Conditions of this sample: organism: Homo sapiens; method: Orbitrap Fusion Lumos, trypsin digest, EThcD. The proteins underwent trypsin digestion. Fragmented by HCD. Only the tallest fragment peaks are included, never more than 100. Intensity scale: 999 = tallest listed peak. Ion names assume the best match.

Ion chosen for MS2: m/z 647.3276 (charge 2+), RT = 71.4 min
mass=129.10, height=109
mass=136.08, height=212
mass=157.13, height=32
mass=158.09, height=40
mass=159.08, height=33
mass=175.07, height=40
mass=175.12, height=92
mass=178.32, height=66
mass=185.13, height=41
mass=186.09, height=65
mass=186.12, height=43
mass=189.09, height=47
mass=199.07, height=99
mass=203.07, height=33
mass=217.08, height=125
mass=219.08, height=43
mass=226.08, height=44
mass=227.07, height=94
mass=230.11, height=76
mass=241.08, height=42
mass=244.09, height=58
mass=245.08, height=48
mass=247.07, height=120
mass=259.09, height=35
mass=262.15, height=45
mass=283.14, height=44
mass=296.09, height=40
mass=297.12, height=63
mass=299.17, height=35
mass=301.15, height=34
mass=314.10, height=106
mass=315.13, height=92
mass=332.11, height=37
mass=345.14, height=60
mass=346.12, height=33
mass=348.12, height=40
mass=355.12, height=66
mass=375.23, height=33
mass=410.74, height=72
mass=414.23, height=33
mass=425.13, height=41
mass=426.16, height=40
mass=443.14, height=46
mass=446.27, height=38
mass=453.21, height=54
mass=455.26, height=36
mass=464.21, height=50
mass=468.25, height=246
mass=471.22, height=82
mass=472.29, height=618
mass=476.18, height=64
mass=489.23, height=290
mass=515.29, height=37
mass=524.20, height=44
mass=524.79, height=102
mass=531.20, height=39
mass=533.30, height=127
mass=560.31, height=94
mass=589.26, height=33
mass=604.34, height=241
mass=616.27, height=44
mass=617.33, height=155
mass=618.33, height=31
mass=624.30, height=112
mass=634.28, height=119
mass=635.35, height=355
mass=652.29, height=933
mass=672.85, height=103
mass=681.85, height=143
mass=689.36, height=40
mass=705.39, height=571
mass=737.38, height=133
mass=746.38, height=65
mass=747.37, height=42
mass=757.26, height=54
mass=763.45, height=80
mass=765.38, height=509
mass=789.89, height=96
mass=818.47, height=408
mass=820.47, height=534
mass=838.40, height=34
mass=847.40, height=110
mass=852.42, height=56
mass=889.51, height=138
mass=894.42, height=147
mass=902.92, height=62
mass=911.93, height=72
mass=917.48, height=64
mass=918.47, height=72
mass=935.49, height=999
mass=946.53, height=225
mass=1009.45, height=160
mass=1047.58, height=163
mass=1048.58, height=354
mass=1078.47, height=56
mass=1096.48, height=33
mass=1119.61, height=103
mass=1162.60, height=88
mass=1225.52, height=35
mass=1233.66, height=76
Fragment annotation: 158.09 -> y(1)-NH3, 175.12 -> y(1), 219.08 -> a(2), 247.07 -> b(2), 348.12 -> b(3), 446.27 -> y(4), 476.18 -> b(5), 515.29 -> y(5)-H2O, 533.30 -> y(5), 589.26 -> b(6), 604.34 -> y(6), 705.39 -> y(7), 818.47 -> y(8), 889.51 -> y(9), 946.53 -> y(10), 1047.58 -> y(11), 1162.60 -> y(12)
Plausible peptides:
1) MDTGALTASLSAR 0.99
Elemental formula: C52H92N16O20S
Monoisotopic mass: 1292.6395 Da
Intensity explained: 20%
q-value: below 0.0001
Order taken from the database: L10-A12